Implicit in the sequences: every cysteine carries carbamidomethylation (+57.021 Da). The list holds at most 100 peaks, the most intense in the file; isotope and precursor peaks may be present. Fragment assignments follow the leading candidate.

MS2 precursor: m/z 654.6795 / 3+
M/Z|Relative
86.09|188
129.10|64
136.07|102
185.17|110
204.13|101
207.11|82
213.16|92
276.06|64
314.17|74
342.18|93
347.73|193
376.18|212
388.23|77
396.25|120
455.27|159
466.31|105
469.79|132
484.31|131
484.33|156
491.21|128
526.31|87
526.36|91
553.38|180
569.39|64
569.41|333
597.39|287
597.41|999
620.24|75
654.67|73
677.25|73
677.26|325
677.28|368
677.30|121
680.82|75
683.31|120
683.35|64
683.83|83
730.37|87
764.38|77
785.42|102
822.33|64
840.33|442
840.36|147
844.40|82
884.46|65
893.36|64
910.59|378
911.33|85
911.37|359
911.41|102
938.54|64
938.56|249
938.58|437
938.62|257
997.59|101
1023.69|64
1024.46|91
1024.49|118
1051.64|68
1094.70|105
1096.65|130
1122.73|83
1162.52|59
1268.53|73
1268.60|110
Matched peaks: 204.13 -> y2; 376.18 -> y4; 491.21 -> y5; 677.28 -> y7; 840.33 -> y8; 911.37 -> y9; 1024.46 -> y10; 1268.60 -> y12; 683.31 -> y13++; 484.33 -> b4; 597.41 -> b5; 347.73 -> b6++; 396.25 -> b7++; 938.58 -> b8; 469.79 -> b8++; 1122.73 -> b10; 129.10 -> y1-H2O; 822.33 -> y8-H2O; 893.36 -> y9-H2O; 466.31 -> b4-H2O; 785.42 -> b14-NH3++; 569.41 -> a5; 910.59 -> a8; 1094.70 -> a10; 342.18 -> int PPF; 455.27 -> int IPPF; 86.09 -> imm L/I; 136.07 -> imm Y
Peptide call: RIITIPPFLAYGEDGDGK, almost certain, 99%
Elemental formula: C90H140N22O27
Error: -4.7 ppm
Bonds covered: 11 of 17
Protein match: Peptidyl-prolyl cis-trans isomerase FKBP9 (FKBP9, O95302)
Location: 219-236

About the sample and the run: Organism: Homo sapiens. Enzymatic digestion was performed using trypsin. MS instrument: TripleTOF 5600.